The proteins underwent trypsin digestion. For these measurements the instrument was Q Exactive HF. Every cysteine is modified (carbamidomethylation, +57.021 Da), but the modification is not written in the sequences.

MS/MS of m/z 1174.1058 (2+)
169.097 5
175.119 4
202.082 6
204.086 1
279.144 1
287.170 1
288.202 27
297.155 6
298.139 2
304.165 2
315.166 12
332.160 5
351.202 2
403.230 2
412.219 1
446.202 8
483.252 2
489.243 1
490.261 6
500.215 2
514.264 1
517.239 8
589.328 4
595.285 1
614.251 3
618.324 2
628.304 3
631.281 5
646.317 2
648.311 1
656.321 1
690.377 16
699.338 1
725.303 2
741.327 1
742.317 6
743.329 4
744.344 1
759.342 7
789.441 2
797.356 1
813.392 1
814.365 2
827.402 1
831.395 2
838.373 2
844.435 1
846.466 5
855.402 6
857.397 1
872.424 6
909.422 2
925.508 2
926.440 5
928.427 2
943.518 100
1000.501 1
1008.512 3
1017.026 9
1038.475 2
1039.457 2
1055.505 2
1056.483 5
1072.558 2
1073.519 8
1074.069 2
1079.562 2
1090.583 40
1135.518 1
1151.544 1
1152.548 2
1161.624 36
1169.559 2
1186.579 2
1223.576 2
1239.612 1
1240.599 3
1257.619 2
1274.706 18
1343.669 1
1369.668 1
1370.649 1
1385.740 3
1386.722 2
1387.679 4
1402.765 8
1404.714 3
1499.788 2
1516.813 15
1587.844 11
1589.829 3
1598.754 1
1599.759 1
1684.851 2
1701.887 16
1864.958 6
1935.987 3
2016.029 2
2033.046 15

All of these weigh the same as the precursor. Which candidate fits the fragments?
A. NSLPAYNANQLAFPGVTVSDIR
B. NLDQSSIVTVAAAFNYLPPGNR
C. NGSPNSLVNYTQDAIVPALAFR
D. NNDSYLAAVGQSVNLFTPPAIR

Final answer: A, NSLPAYNANQLAFPGVTVSDIR.

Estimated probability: 0.99
Ion assignments:
mz,ion
169.097,int. PA
175.119,y1
202.082,b2
287.170,a3
288.202,y2
297.155,b3-H2O
298.139,b3-NH3
315.166,b3
332.160,int. PAY
403.230,y3
412.219,b4
446.202,int. PAYN
483.252,b5
490.261,y4
517.239,int. PAYNA
589.328,y5
618.324,a6
628.304,b6-H2O
631.281,int. PAYNAN
646.317,b6
690.377,y6
743.329,b7-NH3
789.441,y7
813.392,b8-H2O
814.365,b8-NH3
831.395,b8
846.466,y8
925.508,y9-H2O
943.518,y9
1008.512,y19-NH3++
1017.026,y19++
1090.583,y10
1161.624,y11
1169.559,b11-NH3
1186.579,b11
1239.612,b12-H2O
1240.599,b12-NH3
1257.619,b12
1274.706,y12
1385.740,y13-NH3
1402.765,y13
1499.788,y14-NH3
1516.813,y14
1587.844,y15
1684.851,y16-NH3
1701.887,y16
1864.958,y17
1935.987,y18
2016.029,y19-NH3
2033.046,y19